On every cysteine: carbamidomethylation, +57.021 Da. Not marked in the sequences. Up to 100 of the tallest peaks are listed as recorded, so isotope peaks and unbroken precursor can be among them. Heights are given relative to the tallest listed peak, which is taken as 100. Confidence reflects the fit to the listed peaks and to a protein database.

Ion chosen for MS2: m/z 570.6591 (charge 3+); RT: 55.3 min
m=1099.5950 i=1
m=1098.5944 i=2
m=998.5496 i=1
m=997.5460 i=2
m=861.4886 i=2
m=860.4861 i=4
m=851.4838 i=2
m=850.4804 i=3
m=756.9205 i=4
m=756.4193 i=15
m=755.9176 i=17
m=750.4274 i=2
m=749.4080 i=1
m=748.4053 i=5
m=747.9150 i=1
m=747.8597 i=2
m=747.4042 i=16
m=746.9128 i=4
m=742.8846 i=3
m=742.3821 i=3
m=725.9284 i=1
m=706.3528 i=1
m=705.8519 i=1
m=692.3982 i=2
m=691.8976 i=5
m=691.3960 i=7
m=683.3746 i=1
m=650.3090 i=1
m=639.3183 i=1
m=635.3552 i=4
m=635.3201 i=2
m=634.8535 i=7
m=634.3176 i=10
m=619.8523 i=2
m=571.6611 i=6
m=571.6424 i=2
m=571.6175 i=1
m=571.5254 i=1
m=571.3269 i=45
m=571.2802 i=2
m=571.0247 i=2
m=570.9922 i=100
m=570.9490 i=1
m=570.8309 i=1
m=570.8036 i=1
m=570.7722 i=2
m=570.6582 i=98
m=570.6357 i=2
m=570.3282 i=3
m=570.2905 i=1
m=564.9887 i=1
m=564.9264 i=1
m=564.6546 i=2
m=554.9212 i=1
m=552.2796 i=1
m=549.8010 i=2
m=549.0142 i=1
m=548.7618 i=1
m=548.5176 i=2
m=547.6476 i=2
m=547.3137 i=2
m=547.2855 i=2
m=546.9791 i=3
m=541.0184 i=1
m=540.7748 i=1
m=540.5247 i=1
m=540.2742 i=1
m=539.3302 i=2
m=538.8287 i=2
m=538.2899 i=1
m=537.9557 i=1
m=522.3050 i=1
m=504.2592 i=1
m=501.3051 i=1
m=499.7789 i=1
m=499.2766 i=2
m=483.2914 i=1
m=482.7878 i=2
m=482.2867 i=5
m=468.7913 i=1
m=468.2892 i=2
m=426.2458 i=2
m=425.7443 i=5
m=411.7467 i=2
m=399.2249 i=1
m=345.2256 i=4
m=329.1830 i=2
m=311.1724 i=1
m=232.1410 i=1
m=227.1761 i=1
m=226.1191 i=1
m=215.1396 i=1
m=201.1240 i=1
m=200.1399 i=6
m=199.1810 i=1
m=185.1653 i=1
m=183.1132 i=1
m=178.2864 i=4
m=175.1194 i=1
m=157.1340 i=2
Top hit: AKELGITHIISSDLGR (near certain, 99%)
Modified residues: none; Chemical formula: C74H128N22O24; Precursor mass error: +4.8 ppm; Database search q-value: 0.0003; Species: Escherichia coli; Observed mass: 1708.955 Da; Order not fixed by the main ion series: G5-I6, S12-D13
Annotated peaks:
ion	m/z
y1	175.12
y2	232.14
y3	345.23
y5	547.29
y6	634.32
y7	747.40
y8	860.49
y9	997.55
y9 2+	499.28
y10	1098.59
y10 2+	549.80
y12 2+	634.85
y13 2+	691.40
y14 2+	755.92
y15 3+	546.98
b2	200.14
b3	329.18
b8	850.48
b8 2+	425.74
b9 2+	482.29
b10 2+	538.83
b13 2+	683.37
y14-H2O 2+	746.91
b2-NH3	183.11
b3-H2O	311.17
prec-H2O 3+	564.65
prec 3+	570.66
int. II-CO	199.18
int. IS	201.12
int. IT	215.14
int. II	227.18
b8 2+ iso1	426.25
b9 2+ iso1	482.79
b9 2+ iso2	483.29
y9 2+ iso1	499.78
b10 2+ iso1	539.33
y15 3+ iso1	547.31
y15 3+ iso2	547.65
prec-H2O 3+ iso1	564.99
y6 iso1	635.32
y12 2+ iso1	635.36
y13 2+ iso1	691.90
y13 2+ iso2	692.40
y7 iso1	748.41
y7 iso2	749.41
y14 2+ iso1	756.42
y14 2+ iso2	756.92
b8 iso1	851.48
y8 iso1	861.49
y9 iso1	998.55
y10 iso1	1099.60

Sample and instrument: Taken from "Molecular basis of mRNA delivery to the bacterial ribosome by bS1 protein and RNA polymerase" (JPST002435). Sampled organism(s): Escherichia coli. Recorded for this sample: fraction: peptide SEC fraction 10. The proteins had been digested by trypsin. Mass spectrometer: Orbitrap Fusion Lumos. Fragmentation method: HCD.